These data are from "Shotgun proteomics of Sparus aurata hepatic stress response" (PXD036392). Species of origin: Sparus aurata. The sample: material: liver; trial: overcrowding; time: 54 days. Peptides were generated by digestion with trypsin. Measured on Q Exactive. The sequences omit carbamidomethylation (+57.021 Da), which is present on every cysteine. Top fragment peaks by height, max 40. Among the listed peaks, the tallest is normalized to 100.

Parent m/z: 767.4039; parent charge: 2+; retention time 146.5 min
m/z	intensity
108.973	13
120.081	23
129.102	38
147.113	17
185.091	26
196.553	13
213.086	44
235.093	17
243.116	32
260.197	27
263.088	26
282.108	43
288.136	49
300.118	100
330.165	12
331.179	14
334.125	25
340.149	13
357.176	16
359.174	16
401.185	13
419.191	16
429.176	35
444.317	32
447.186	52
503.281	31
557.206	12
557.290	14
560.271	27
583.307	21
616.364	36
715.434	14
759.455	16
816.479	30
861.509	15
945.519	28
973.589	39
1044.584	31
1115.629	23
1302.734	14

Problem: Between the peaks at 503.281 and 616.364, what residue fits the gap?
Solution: Measured gap 113.083 versus residue mass 113.084: a match to leucine or isoleucine (L/I).

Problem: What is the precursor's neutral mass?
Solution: (m/z − 1.00728) × 2 = 1532.793 Da.

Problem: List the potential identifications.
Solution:
- GVMMAVETVINELK 99%

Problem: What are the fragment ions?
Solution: a2 = 129.102, y1 = 147.113, y2 = 260.197, b3 = 288.136, VET internal = 330.165, MMA internal = 334.125, INE internal = 357.176, y4 = 503.281, y5 = 616.364, y6 = 715.434, y7 = 816.479, y8 = 945.519, y9 = 1044.584, y10 = 1115.629

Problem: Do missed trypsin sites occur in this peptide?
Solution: None present.

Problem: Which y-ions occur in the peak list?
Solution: y1, y2, y4, y5, y6, y7, y8, y9 and y10.

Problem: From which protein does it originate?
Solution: 60 kDa heat shock protein, mitochondrial (HSPD1, A0A671YK64), residues 143 to 156 (not unique: other genes encoding it, 1).